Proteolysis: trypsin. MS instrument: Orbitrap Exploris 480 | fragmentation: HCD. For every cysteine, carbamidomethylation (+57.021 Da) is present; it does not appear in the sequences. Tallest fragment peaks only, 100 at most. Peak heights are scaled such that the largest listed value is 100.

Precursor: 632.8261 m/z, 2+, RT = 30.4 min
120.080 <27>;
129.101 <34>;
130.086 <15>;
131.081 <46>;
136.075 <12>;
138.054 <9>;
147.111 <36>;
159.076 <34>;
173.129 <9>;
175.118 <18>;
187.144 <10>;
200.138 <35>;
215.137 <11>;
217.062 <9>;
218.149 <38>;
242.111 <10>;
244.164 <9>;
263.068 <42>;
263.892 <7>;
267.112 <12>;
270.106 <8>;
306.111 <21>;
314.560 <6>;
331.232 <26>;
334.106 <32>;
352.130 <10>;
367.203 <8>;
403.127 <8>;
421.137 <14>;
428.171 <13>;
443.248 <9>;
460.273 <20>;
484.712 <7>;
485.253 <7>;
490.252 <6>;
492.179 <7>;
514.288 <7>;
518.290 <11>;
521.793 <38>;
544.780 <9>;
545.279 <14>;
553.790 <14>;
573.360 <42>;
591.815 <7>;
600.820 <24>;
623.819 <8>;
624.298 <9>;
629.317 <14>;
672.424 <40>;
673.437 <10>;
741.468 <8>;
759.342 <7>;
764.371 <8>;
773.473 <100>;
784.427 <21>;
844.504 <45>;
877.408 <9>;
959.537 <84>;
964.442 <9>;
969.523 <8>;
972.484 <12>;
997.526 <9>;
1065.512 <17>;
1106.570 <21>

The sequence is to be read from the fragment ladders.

The neutral mass of the precursor (m/z 632.8261, 2+) is 1263.638 Da.

y series, C-terminal residue first, counted from water plus a proton (19.018):
y1 147.111: +128.093 = K
y2 218.149: +71.038 = A
y3 331.232: +113.083 = L/I
y4 460.273: +129.041 = E
y5 573.360: +113.087 = L/I
y6 672.424: +99.064 = V
y7 773.473: +101.049 = T
y8 844.504: +71.031 = A
y9 959.537: +115.033 = D
y10 1106.570: +147.033 = M(+15.99)
The last y ion falls 158.07 short of MH+, which corresponds to a mass that would fit A + S, or G + T

Start at 1.007 (a proton) and follow the b series from the N-terminus:
b2 159.076: +158.069 = a mass that would fit A + S, or G + T
b3 306.111: +147.035 = M(+15.99)
b4 421.137: +115.026 = D
b5 492.179: +71.042 = A

So far the sequence reads [158.069]M(+15.99)DATVLELAK, with masses in place of the unread parts. L stands for leucine or isoleucine, which have the same mass.

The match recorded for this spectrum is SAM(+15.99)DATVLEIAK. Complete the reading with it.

SA weighs 158.069, for the gap of 158.069.
Calculated mass 1263.638 Da; observed 1263.638 Da.

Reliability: 99%
Peak identities:
- 129.101: y1-H2O
- 130.086: y1-NH3
- 131.081: a2
- 147.111: y1
- 159.076: b2
- 200.138: y2-H2O
- 218.149: y2
- 242.111: b3-CH4SO
- 263.068: internal M(+15.99)D
- 306.111: b3
- 331.232: y3
- 334.106: internal AM(+15.99)D
- 403.127: b4-H2O
- 421.137: b4
- 443.248: y4-NH3
- 460.273: y4
- 492.179: b5
- 521.793: y10-CH4SO 2+
- 544.780: y10-H2O 2+
- 545.279: y10-NH3 2+
- 553.790: y10 2+
- 573.360: y5
- 600.820: prec-CH4SO 2+
- 623.819: prec-H2O 2+
- 672.424: y6
- 773.473: y7
- 844.504: y8
- 959.537: y9
- 1106.570: y10